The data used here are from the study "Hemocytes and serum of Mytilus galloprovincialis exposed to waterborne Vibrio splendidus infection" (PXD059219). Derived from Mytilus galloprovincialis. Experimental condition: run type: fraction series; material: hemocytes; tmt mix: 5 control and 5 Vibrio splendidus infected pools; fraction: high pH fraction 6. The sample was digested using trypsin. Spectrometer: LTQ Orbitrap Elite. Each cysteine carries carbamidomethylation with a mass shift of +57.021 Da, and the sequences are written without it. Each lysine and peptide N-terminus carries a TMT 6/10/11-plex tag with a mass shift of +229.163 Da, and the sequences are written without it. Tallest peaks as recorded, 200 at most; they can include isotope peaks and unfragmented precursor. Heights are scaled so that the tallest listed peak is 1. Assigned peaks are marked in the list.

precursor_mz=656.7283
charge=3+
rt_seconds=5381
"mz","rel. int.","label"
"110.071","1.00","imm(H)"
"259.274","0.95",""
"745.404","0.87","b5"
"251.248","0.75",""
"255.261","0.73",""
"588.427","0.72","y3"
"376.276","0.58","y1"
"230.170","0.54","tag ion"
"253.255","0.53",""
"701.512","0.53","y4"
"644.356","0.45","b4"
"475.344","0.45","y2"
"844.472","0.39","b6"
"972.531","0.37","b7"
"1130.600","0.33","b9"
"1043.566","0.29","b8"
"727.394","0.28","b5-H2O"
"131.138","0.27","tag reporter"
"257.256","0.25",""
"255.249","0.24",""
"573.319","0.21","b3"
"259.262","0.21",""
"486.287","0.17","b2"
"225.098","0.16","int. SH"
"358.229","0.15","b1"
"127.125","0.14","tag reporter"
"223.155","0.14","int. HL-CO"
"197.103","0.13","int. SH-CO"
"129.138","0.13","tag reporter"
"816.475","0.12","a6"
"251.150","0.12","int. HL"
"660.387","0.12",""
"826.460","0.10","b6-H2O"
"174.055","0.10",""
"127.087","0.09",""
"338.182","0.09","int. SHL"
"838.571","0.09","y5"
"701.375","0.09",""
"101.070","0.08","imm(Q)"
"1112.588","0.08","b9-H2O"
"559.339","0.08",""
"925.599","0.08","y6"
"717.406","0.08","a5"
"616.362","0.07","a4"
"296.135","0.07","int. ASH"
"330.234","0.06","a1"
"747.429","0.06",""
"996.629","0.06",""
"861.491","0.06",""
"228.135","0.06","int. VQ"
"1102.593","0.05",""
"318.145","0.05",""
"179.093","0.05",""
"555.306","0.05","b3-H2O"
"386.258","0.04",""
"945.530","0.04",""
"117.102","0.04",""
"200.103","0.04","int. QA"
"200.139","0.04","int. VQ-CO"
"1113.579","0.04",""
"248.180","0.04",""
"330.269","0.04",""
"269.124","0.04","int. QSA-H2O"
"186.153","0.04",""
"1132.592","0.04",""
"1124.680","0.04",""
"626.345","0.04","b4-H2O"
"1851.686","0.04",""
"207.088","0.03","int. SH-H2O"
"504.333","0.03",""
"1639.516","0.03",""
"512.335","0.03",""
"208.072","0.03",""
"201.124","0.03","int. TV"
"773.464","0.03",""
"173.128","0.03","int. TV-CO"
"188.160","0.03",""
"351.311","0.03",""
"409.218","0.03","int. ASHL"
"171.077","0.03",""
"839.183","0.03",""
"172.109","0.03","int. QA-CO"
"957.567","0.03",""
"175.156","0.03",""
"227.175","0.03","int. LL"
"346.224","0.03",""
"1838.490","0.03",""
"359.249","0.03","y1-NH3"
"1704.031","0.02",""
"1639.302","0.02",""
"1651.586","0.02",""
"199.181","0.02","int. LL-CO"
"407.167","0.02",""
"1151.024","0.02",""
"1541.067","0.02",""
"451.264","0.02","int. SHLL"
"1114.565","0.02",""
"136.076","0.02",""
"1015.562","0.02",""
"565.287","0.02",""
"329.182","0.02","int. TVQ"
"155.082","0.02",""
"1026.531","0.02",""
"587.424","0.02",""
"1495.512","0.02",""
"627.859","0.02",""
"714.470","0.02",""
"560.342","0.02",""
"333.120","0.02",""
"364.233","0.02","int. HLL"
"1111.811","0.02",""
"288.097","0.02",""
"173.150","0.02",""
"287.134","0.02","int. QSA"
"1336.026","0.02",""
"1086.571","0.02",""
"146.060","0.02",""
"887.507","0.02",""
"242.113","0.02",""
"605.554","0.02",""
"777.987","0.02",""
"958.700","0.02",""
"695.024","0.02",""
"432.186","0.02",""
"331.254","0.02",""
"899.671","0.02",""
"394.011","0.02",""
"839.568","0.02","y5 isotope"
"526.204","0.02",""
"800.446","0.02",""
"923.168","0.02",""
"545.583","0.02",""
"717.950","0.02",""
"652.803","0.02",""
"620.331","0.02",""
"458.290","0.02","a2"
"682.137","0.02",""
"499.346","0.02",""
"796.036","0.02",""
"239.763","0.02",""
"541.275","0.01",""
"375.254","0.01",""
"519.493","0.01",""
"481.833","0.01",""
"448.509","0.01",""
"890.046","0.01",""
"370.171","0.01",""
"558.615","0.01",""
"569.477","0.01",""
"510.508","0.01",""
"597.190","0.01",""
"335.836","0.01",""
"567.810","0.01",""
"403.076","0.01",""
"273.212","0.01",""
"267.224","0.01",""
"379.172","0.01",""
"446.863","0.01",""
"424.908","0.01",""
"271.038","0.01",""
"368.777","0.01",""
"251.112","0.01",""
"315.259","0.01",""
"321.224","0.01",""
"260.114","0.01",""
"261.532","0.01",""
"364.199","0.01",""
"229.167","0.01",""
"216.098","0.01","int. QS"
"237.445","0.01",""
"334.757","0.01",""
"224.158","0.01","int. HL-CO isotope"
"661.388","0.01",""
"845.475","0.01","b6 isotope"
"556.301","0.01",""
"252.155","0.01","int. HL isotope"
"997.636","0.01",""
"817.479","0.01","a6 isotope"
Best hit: QQSATVQASHLLVK - secure, 99%
Molecular formula: C81[13C]8H152N22[15N]2O25 | Calculated monoisotopic mass: 1967.1570 Da | Precursor error: +3.1 ppm | Bonds covered: 13 of 13 | Observed mass: 1967.163 Da